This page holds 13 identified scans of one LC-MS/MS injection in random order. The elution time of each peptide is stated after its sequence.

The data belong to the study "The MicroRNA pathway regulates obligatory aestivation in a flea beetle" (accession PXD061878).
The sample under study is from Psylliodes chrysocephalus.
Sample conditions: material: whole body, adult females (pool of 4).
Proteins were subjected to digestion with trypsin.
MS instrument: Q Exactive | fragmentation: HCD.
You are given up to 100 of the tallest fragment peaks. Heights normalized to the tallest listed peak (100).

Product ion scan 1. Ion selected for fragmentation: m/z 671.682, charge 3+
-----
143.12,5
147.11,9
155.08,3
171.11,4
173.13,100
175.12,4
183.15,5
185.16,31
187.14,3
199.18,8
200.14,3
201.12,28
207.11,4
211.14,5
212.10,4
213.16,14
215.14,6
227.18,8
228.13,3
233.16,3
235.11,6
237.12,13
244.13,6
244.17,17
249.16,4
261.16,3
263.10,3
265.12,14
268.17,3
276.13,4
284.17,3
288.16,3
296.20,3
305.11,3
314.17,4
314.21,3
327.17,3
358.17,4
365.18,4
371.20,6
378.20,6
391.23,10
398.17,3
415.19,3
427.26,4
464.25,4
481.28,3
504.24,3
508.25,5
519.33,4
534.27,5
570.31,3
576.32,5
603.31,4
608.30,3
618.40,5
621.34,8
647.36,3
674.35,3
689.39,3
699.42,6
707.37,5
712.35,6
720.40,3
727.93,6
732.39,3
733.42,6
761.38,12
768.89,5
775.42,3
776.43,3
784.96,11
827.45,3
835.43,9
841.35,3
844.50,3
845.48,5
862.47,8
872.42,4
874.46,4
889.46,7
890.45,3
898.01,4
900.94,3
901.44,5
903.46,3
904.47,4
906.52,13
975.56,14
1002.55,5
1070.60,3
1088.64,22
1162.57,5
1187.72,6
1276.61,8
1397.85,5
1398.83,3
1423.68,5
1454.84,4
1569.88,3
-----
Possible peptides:
1) VITYLFNC[Carbamidomethyl]LQNLYSHK, 0.99
Identified fragments: 147.11: y1 | 185.16: a2 | 213.16: b2 | 284.17: y2 | 296.20: b3-18 | 314.21: b3 | 371.20: y3 | 378.20: ITY internal | 534.27: y4 | 647.36: y5 | 712.35: y11^2 | 768.89: y12^2 | 872.42: y7-17 | 889.46: y7 | 900.94: y14^2 | 901.44: y14^2 isotope | 1002.55: y8 | 1162.57: y9 | 1276.61: y10 | 1423.68: y11
Another precursor seems to contribute: TVSGVNGPLVILEDVKFPK (3+, m/z 671.39): 201.12: b2 | 244.17: y2 | 288.16: b3 | 391.23: y3 | 519.33: y4 | 618.40: y5 | 862.47: y7 | 975.56: y8 | 1088.64: y9 | 1397.85: y12
Eluted at 69.8 min

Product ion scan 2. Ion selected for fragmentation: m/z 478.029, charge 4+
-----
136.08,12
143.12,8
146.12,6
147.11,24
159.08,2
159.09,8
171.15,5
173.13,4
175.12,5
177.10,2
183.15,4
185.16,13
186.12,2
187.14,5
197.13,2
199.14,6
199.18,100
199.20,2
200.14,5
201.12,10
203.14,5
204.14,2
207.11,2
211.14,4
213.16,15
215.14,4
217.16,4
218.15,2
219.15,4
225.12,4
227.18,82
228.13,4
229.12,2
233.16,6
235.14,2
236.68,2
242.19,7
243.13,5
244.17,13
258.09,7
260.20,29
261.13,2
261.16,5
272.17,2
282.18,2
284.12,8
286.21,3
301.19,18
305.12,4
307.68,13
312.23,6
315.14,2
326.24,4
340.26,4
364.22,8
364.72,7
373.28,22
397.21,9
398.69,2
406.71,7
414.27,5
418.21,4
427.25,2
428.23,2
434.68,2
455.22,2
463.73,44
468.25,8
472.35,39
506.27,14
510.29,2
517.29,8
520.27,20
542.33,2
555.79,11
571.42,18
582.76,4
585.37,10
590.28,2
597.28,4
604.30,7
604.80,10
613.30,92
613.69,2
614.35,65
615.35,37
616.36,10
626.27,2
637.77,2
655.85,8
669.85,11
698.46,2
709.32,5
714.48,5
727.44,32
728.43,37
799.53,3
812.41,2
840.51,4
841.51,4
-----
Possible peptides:
1) KGTMVTGHNIADIVVILK, 0.99
Identified fragments: 147.11: y1 | 186.12: b2 | 187.14: y3^2 | 236.68: y4^2 | 242.19: y2-18 | 260.20: y2 | 286.21: y5^2 | 312.23: IVV internal | 326.24: VIL internal | 373.28: y3 | 406.71: b8^2 | 418.21: b4 | 427.25: DIVV internal | 455.22: b9-17^2 | 463.73: b9^2 | 472.35: y4 | 520.27: b10^2 | 555.79: b11^2 | 571.42: y5 | 604.30: b12-18^2 | 604.80: b12-17^2 | 613.30: b12^2 | 669.85: b13^2 | 799.53: y7 | 812.41: b8
Eluted at 48.3 min

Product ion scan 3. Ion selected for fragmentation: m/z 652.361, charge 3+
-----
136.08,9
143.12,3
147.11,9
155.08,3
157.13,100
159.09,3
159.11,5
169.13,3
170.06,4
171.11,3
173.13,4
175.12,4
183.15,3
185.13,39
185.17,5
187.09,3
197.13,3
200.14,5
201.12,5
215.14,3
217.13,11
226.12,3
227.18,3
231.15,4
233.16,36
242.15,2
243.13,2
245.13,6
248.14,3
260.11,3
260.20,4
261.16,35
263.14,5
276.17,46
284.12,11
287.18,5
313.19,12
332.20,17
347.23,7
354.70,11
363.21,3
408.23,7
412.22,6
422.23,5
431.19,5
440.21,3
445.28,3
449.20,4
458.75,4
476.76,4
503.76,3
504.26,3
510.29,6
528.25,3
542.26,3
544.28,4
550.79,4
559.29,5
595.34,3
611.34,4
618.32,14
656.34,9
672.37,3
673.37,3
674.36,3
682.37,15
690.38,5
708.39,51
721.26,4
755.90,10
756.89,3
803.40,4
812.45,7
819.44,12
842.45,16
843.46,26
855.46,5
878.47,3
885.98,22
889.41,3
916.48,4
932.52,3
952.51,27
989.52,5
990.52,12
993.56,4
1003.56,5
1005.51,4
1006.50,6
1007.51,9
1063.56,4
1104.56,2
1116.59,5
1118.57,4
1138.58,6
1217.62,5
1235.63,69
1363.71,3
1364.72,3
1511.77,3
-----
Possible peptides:
1) AIFIFKPGEPFPTYSIK, 0.99
Identified fragments: 136.08: immonium Y | 147.11: y1 | 155.08: PG internal | 157.13: a2 | 173.13: SI-28 internal | 185.13: b2 | 201.12: SI internal | 217.13: PF-28 internal | 233.16: IF-28 internal | 245.13: PF internal | 260.20: y2 | 261.16: IF internal | 276.17: FK internal | 284.12: PGE internal | 332.20: b3 | 347.23: y3 | 354.70: y6^2 | 408.23: FIF internal | 412.22: KPGE internal | 431.19: GEPF internal | 445.28: b4 | 449.20: PTYS internal | 476.76: y8^2 | 510.29: y4 | 528.25: PGEPF internal | 611.34: y5 | 618.32: y11^2 | 673.37: y12-18^2 | 682.37: y12^2 | 690.38: y6-18 | 708.39: y6 | 755.90: y13^2 | 812.45: y14^2 | 855.46: y7 | 885.98: y15^2 | 952.51: y8 | 1003.56: b9 | 1138.58: y10 | 1217.62: y11-18 | 1235.63: y11
Eluted at 64.6 min

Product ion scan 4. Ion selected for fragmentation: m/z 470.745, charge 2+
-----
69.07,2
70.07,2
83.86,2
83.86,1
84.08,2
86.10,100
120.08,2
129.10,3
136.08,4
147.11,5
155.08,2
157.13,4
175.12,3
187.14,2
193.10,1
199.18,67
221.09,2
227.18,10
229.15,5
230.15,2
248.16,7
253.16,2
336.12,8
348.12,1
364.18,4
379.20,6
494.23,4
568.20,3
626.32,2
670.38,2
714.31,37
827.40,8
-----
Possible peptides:
1) IIGYDMTK, 0.99
Identified fragments: 84.08: immonium K-17 | 86.10: immonium L/I | 129.10: y1-18 | 136.08: immonium Y | 147.11: y1 | 193.10: GY-28 internal | 199.18: a2 | 221.09: GY internal | 227.18: b2 | 230.15: y2-18 | 248.16: y2 | 336.12: GYD internal | 348.12: DMT internal | 379.20: y3 | 494.23: y4 | 714.31: y6 | 827.40: y7
Eluted at 28.0 min

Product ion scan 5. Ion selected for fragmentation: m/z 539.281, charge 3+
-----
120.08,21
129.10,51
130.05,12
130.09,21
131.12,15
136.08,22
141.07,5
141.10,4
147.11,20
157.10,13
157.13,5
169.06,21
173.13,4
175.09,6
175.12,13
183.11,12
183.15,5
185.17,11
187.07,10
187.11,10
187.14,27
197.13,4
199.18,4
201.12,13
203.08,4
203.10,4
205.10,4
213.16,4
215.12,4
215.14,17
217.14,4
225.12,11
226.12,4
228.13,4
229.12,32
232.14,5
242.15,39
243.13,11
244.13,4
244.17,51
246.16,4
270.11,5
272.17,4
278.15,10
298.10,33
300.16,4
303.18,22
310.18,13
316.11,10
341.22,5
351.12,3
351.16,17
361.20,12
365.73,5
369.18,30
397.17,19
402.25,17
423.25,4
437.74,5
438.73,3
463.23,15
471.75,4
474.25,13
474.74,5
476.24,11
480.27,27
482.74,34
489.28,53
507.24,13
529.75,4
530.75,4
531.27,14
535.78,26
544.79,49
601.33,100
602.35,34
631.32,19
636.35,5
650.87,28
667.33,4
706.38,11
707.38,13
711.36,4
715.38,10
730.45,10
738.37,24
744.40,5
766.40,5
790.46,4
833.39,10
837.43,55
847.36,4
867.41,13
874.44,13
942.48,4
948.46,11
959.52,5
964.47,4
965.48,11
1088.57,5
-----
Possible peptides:
1) EGEVLENDKLSVAGR, 0.99
Identified fragments: 169.06: b2-18 | 175.12: y1 | 187.07: b2 | 215.12: y2-17 | 228.13: VAG internal | 232.14: y2 | 298.10: b3-18 | 303.18: y3 | 316.11: b3 | 365.73: y7^2 | 397.17: b4-18 | 402.25: y4 | 423.25: y8^2 | 471.75: y9-17^2 | 480.27: y9^2 | 489.28: y5 | 535.78: y10-18^2 | 544.79: y10^2 | 601.33: y11^2 | 602.35: y6 | 650.87: y12^2 | 706.38: y13-18^2 | 715.38: y13^2 | 730.45: y7 | 959.52: y9 | 1088.57: y10
Eluted at 27.3 min

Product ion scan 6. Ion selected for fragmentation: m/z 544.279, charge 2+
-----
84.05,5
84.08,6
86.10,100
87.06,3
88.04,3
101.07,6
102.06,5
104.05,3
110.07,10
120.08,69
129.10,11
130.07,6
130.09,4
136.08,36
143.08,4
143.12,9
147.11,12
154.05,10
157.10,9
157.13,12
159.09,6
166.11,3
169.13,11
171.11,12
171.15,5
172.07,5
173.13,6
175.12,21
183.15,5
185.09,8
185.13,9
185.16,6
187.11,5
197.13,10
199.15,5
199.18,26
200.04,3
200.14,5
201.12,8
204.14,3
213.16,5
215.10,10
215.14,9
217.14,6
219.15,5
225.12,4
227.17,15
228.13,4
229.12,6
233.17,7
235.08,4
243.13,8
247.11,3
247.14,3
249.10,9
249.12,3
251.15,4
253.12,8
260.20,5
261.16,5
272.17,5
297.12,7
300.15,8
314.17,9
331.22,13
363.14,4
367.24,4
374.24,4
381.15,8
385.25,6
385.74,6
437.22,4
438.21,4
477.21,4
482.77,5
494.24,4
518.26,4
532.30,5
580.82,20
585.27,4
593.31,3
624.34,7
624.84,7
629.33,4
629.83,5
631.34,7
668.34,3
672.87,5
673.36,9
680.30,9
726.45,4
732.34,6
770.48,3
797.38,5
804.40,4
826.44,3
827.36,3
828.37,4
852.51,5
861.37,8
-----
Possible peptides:
1) ILEFFGM[Oxidation]SK, 0.98
Identified fragments: 84.05: immonium E-18 | 84.08: immonium K-17 | 86.10: immonium L/I | 102.06: immonium E | 104.05: immonium M | 120.08: immonium F | 129.10: y1-18 | 130.09: y1-17 | 147.11: y1 | 199.18: a2 | 227.17: b2 | 438.21: y4 | 585.27: y5 | 668.34: y6-64 | 732.34: y6 | 797.38: y7-64 | 861.37: y7
Eluted at 54.9 min

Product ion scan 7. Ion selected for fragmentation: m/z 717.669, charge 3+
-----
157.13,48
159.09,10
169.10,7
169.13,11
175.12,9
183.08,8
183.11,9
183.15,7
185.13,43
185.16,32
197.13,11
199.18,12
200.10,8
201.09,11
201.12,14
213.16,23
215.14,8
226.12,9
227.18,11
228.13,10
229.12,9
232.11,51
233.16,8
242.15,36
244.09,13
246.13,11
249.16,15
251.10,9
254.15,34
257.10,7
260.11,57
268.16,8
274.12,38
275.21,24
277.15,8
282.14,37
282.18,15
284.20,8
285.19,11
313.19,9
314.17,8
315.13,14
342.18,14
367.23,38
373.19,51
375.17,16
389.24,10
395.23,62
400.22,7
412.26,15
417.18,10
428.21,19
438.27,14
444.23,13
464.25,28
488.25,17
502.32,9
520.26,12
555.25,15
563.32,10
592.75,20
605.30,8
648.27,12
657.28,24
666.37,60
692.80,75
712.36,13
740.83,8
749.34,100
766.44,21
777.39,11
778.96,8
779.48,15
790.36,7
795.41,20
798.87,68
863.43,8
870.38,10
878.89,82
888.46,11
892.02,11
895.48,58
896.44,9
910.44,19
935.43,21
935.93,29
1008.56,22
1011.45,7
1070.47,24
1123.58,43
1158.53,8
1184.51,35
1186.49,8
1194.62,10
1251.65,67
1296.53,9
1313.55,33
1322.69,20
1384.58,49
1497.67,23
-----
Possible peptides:
1) [Gln->pyro-Glu]-QAVLC[Carbamidomethyl]VLAENC[Carbamidomethyl]DEPMYKK, 0.99
Identified fragments: 183.08: b2 | 185.16: VL-28 internal | 201.09: AE internal | 213.16: VL internal | 232.11: C[Carbamidomethyl]V-28 internal | 244.09: EN internal | 246.13: LC[Carbamidomethyl]-28 internal | 254.15: a3 | 260.11: C[Carbamidomethyl]V internal | 274.12: LC[Carbamidomethyl] internal | 275.21: y2 | 282.14: b3 | 284.20: AVL internal | 314.17: LAE internal | 315.13: AEN internal | 367.23: a4 | 373.19: VLC[Carbamidomethyl] internal | 395.23: b4 | 438.27: y3 | 444.23: AVLC[Carbamidomethyl] internal | 520.26: PMYK internal | 592.75: y9^2 | 648.27: y10-18^2 | 657.28: y10^2 | 666.37: y5 | 692.80: y11^2 | 740.83: y12-17^2 | 749.34: y12^2 | 777.39: y6-18 | 790.36: y13-17^2 | 795.41: y6 | 798.87: y13^2 | 870.38: y14-17^2 | 878.89: y14^2 | 910.44: y7 | 935.43: y15^2 | 935.93: y15^2 isotope | 1070.47: y8 | 1184.51: y9 | 1296.53: y10-17 | 1313.55: y10 | 1384.58: y11 | 1497.67: y12
Another precursor seems to contribute: LAGADIETYLLEK (2+, m/z 718.39): 185.13: b2 | 242.15: b3 | 313.19: b4 | 389.24: y3 | 428.21: b5 | 502.32: y4 | 766.44: y6 | 895.48: y7 | 1008.56: y8 | 1123.58: y9 | 1251.65: y11 | 1322.69: y12
Eluted at 63.4 min

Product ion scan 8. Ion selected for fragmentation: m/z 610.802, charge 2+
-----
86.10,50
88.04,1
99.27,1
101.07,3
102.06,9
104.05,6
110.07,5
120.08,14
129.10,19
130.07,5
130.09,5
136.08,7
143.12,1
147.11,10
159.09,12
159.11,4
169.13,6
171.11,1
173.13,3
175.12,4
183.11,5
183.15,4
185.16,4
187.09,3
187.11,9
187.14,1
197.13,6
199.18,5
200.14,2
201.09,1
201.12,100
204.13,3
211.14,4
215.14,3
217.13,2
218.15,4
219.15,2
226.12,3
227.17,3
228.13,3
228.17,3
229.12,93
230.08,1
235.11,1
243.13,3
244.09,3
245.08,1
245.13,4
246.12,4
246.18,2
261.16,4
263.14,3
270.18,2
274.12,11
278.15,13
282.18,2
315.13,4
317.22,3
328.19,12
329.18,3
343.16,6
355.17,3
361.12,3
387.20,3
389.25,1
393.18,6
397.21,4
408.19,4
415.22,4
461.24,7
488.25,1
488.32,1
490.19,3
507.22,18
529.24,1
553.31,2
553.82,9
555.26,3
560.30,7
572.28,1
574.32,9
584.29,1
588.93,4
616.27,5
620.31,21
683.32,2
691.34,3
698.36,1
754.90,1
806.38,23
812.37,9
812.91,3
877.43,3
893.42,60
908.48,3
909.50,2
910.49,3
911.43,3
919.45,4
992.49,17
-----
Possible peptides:
1) DLVSWINDMK, 0.99
Identified fragments: 86.10: immonium L/I | 88.04: a1 | 104.05: immonium M | 129.10: y1-18 | 130.09: y1-17 | 147.11: y1 | 159.09: immonium W | 159.11: VS-28 internal | 187.11: VS internal | 200.14: IN-28 internal | 201.12: a2 | 228.13: IN internal | 229.12: b2 | 230.08: ND internal | 246.12: SW-28 internal | 274.12: SW internal | 278.15: y2 | 328.19: b3 | 343.16: IND internal | 361.12: NDM internal | 387.20: SWI internal | 393.18: y3 | 397.21: b4-18 | 415.22: b4 | 490.19: y4-17 | 507.22: y4 | 529.24: WIND internal | 620.31: y5 | 806.38: y6 | 893.42: y7 | 992.49: y8
Eluted at 74.6 min

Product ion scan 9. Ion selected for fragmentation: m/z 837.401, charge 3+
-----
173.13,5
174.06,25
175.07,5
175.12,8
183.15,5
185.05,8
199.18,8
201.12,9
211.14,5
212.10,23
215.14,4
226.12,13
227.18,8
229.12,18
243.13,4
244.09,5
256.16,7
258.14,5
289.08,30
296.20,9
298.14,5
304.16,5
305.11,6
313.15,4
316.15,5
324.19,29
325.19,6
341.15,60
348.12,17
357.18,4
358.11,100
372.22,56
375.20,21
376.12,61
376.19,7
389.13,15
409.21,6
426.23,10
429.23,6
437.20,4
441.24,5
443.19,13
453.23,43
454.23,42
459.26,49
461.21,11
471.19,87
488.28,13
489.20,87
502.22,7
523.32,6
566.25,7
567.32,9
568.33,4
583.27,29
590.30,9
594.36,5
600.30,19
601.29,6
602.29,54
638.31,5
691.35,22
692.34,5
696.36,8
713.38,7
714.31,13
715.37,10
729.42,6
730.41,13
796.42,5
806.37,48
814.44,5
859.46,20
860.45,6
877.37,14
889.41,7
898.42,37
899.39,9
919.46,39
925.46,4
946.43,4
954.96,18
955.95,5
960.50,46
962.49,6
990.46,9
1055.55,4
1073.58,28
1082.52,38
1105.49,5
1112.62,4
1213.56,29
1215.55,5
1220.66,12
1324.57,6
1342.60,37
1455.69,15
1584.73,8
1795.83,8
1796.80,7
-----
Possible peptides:
1) [Acetyl]-MDSILLPNEIEMYIDTMSPQK, 0.99
Identified fragments: 173.13: SI-28 internal | 174.06: b1 | 183.15: LP-28 internal | 199.18: IL-28 internal | 201.12: SI internal | 211.14: LP internal | 212.10: PN internal | 215.14: EI-28 internal | 226.12: PQ internal | 227.18: IL internal | 229.12: ID internal | 243.13: EI internal | 244.09: NE internal | 258.14: y2-17 | 289.08: b2 | 298.14: DSI-18 internal | 313.15: SPQ internal | 316.15: DSI internal | 325.19: LPN internal | 341.15: PNE internal | 348.12: a3 | 357.18: NEI internal | 358.11: b3-18 | 372.22: y3 | 376.12: b3 | 429.23: DSIL internal | 441.24: y4-18 | 454.23: LPNE internal | 459.26: y4 | 461.21: a4 | 471.19: b4-18 | 489.20: b4 | 583.27: PNEIE internal | 590.30: y5 | 602.29: b5 | 691.35: y6 | 715.37: b6 | 806.37: y7 | 889.41: y15-18^2 | 898.42: y15^2 | 919.46: y8 | 954.96: y16^2 | 1082.52: y9 | 1213.56: y10 | 1342.60: y11 | 1455.69: y12 | 1584.73: y13 | 1795.83: y15
Eluted at 95.8 min

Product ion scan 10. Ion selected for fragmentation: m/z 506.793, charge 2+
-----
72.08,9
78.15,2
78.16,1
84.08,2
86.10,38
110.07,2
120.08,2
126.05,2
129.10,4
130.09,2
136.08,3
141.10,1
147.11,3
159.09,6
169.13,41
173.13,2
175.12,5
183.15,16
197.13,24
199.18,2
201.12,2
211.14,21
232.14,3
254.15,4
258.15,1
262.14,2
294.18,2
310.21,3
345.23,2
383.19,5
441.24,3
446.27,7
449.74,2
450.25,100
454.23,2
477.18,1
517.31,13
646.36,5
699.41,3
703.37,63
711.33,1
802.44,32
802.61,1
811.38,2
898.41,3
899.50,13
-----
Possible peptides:
1) IPVGEATLGR, 0.99
Identified fragments: 72.08: immonium V | 86.10: immonium L/I | 169.13: PV-28 internal | 175.12: y1 | 183.15: a2 | 197.13: PV internal | 211.14: b2 | 232.14: y2 | 254.15: PVG internal | 310.21: b3 | 345.23: y3 | 383.19: PVGE internal | 441.24: y9-18^2 | 446.27: y4 | 450.25: y9^2 | 454.23: PVGEA internal | 517.31: y5 | 646.36: y6 | 703.37: y7 | 802.44: y8 | 899.50: y9
Eluted at 26.6 min

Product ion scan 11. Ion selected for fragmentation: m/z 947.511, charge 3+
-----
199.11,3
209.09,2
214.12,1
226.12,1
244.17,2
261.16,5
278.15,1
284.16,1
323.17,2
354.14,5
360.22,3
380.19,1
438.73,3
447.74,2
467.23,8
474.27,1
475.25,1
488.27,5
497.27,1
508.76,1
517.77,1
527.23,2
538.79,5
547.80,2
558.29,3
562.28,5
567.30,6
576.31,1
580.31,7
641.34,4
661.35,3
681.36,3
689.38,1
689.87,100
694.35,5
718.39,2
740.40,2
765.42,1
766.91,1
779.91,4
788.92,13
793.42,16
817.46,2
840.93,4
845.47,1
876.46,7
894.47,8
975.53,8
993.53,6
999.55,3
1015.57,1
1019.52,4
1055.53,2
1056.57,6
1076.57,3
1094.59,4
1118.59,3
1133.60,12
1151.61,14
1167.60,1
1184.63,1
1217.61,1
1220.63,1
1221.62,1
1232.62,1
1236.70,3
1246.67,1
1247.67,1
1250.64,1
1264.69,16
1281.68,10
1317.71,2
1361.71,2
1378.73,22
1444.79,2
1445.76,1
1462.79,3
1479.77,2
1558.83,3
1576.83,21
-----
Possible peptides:
1) DTHIINVTVTGIPTPPQGPLQVSDVNK, 0.99
Identified fragments: 199.11: PT internal | 214.12: NV internal | 226.12: PQ internal | 261.16: y2 | 323.17: PPQ internal | 354.14: b3 | 360.22: y3 | 380.19: PPQG internal | 438.73: b8-18^2 | 447.74: b8^2 | 467.23: b4 | 475.25: y4 | 488.27: b9-18^2 | 497.27: b9^2 | 538.79: b10-18^2 | 547.80: b10^2 | 562.28: y5 | 567.30: b11-18^2 | 576.31: b11^2 | 580.31: b5 | 641.34: y12^2 | 661.35: y6 | 689.87: y13^2 | 694.35: b6 | 740.40: y14^2 | 765.42: a7 | 779.91: y15-18^2 | 788.92: y15^2 | 793.42: b7 | 876.46: b8-18 | 894.47: b8 | 975.53: b9-18 | 993.53: b9 | 999.55: y9 | 1056.57: y10 | 1076.57: b10-18 | 1094.59: b10 | 1133.60: b11-18 | 1151.61: b11 | 1167.60: y11-17 | 1184.63: y11 | 1236.70: a12 | 1247.67: b12-17 | 1264.69: b12 | 1281.68: y12 | 1361.71: y13-17 | 1378.73: y13 | 1444.79: b14-18 | 1445.76: b14-17 | 1462.79: b14 | 1479.77: y14 | 1558.83: y15-18 | 1576.83: y15
Eluted at 68.7 min

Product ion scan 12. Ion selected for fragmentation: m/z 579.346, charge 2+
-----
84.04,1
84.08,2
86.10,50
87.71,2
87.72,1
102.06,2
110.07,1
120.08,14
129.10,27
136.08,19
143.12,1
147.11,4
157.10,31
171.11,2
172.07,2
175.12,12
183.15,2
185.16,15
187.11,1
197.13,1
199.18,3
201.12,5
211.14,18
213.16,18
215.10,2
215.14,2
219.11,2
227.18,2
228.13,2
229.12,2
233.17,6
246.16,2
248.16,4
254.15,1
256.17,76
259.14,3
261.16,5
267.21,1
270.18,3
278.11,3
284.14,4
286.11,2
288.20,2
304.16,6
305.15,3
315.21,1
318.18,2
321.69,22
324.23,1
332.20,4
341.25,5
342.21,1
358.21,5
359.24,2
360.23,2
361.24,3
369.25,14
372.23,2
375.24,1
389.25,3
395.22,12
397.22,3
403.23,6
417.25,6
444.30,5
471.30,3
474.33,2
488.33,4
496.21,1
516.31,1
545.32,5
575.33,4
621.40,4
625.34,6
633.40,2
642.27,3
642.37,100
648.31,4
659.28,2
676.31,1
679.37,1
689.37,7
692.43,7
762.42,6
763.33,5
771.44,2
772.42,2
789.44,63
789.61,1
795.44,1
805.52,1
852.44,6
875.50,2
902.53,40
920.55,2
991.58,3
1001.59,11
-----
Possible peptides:
1) GVVLFPWLAR, 0.99
Identified fragments: 86.10: immonium L/I | 120.08: immonium F | 129.10: a2 | 157.10: b2 | 175.12: y1 | 185.16: VL-28 internal | 213.16: VL internal | 233.17: LF-28 internal | 246.16: y2 | 256.17: b3 | 261.16: LF internal | 284.14: PW internal | 321.69: y5^2 | 341.25: a4 | 342.21: y3-17 | 358.21: LFP internal | 359.24: y3 | 360.23: VLF internal | 369.25: b4 | 395.22: y6^2 | 397.22: PWL internal | 488.33: a5 | 516.31: b5 | 545.32: y4 | 625.34: y5-17 | 642.37: y5 | 772.42: y6-17 | 789.44: y6 | 902.53: y7 | 1001.59: y8
Eluted at 76.0 min

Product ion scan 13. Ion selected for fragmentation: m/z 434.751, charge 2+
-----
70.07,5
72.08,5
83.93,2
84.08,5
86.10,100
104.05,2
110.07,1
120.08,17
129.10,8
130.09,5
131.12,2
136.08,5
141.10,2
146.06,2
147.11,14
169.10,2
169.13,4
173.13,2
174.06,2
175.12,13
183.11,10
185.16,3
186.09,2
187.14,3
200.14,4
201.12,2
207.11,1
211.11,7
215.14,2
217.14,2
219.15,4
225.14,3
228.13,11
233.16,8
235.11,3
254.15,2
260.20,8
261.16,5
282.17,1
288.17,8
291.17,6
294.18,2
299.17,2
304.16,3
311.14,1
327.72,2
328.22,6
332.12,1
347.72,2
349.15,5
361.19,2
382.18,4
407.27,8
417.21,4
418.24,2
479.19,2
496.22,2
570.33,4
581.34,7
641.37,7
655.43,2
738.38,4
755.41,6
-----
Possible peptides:
1) LNAYFLK, 0.99
Identified fragments: 84.08: immonium K-17 | 86.10: immonium L/I | 120.08: immonium F | 129.10: y1-18 | 130.09: y1-17 | 136.08: immonium Y | 147.11: y1 | 186.09: NA internal | 200.14: a2 | 207.11: AY-28 internal | 211.11: b2-17 | 228.13: b2 | 233.16: FL-28 internal | 235.11: AY internal | 260.20: y2 | 261.16: FL internal | 299.17: b3 | 311.14: YF internal | 349.15: NAY internal | 382.18: AYF internal | 407.27: y3 | 496.22: NAYF internal | 570.33: y4 | 641.37: y5 | 738.38: y6-17 | 755.41: y6
Eluted at 35.3 min